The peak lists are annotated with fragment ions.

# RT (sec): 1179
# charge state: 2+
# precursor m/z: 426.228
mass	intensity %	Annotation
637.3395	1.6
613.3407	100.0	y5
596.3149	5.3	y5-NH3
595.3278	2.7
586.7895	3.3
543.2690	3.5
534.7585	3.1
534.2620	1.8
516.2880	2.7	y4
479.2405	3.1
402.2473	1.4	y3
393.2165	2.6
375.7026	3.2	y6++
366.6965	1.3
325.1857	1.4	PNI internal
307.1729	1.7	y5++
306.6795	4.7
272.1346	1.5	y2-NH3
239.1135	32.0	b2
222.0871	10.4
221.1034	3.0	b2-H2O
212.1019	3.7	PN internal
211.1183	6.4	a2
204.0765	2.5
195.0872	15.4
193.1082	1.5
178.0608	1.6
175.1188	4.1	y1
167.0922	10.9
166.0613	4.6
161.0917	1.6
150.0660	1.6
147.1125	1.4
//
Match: THPNINR 99%
Mods: none; Chemical formula: C35H58N14O11; Share of listed intensity explained: 68%; Bond coverage: 5 of 6; Precursor neutral mass: 850.441 Da; Order taken from the database: I5-N6

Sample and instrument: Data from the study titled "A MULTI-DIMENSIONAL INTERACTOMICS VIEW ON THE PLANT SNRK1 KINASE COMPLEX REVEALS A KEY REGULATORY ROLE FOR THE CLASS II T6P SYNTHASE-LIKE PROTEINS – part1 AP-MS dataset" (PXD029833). This sample is of Arabidopsis thaliana origin. Protease: trypsin.